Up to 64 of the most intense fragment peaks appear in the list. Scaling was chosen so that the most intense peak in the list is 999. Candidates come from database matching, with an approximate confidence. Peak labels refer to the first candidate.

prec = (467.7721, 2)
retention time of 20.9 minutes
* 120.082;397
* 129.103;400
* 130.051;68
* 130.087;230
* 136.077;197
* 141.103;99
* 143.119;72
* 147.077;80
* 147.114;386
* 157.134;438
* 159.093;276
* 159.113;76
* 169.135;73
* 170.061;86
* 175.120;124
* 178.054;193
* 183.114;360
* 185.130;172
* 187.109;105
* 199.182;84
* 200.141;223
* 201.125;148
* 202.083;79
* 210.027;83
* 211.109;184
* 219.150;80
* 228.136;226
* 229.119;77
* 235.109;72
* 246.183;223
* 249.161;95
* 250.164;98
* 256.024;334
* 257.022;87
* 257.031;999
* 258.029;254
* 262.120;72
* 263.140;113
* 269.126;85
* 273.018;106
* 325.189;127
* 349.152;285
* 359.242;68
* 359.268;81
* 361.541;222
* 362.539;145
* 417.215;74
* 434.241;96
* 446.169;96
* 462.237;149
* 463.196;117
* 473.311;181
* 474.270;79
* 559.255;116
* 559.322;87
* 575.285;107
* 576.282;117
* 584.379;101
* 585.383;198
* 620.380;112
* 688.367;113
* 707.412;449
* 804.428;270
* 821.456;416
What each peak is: 147.114 y1 +K, 246.183 y2 +V, 359.268 y3 +I, 473.311 y4 +N, 620.380 y5 +F, 707.412 y6 +S, 821.456 y7 +N, 228.136 b2 +LN, 462.237 b4 +SF, 576.282 b5 +N, 129.103 y1-H2O, 130.087 y1-NH3, 804.428 y7-NH3, 211.109 b2-NH3, 559.255 b5-NH3, 200.141 a2, 434.241 a4, 349.152 int NSF, 463.196 int NSFN, 120.082 imm(F)
Putative IDs:
  LNSFNIVK [0.99]
Modified residues: none | Calculated mass: 933.5284 Da | Error: +1.4 ppm | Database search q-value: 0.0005 | Organism: Kuenenia stuttgartiensis | Stretches of unproven order: none

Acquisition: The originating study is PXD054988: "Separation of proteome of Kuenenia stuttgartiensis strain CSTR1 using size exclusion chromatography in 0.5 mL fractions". The sample is from Candidatus Kuenenia stuttgartensis. Experimental condition: run type: fraction series; strain: CSTR1; material: cell extract; extract: size exclusion fraction F17 (0.5 mL); fraction: F17. Protease: trypsin. Spectra were acquired by HCD fragmentation; the instrument was Orbitrap Fusion.